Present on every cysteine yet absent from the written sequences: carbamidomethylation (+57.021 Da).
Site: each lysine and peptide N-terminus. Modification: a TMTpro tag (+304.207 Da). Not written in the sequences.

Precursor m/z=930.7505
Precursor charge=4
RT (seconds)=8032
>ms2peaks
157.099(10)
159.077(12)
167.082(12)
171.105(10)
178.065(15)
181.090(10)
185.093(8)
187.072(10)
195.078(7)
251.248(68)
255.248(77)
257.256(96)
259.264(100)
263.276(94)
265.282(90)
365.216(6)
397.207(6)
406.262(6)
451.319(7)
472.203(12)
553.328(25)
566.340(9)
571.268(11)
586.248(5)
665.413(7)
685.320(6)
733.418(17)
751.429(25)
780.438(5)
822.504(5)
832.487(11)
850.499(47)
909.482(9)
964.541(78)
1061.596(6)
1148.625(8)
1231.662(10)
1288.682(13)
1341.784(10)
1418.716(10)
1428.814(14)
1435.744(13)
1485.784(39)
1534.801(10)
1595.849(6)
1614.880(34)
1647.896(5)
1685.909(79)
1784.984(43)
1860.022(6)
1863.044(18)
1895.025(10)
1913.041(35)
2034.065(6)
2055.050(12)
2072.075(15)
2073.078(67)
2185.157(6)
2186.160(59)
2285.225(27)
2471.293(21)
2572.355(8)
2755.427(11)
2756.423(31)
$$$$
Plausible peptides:
- TFPTVNPSTGEVICQVAEGSKEDVDK	0.99
Modifications: only the fixed ones
Formula: C143[13C]21H266N34[15N]6O54S
Mass error: +4.9 ppm
Explained intensity: 54%
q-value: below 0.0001
Observed mass: 3718.973 Da
Assigned peaks: 159.077 internal TG | 167.082 internal PS-H2O | 185.093 internal PS | 187.072 internal GE | 406.262 b1 | 451.319 y1 | 472.203 internal PSTGE | 553.328 b2 | 566.340 y2 | 571.268 internal PSTGEV | 665.413 y3 | 733.418 b4-H2O | 751.429 b4 | 780.438 y4 | 822.504 a5 | 832.487 b5-H2O | 850.499 b5 | 909.482 y5 | 964.541 b6 | 1061.596 b7 | 1148.625 b8 | 1231.662 b9-H2O | 1288.682 b10-H2O | 1341.784 y6 | 1418.716 b11-NH3 | 1428.814 y7 | 1435.744 b11 | 1534.801 b12 | 1614.880 y9 | 1647.896 b13 | 1685.909 y10 | 1784.984 y11 | 1895.025 y12-H2O | 1913.041 y12 | 2055.050 y13-H2O | 2073.078 y13 | 2186.160 y14 | 2285.225 y15 | 2471.293 y17 | 2572.355 y18 | 2756.423 y20

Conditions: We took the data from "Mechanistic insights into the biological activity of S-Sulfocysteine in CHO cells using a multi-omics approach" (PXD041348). Biological source: Cricetulus griseus. Sample conditions: run type: fraction series; strain: CHO-K1 GS; material: cells; extract: tryptic peptides, high pH reversed-phase fraction; fraction: fraction 3. Cleaved with trypsin. Analysis was carried out on timsTOF Pro.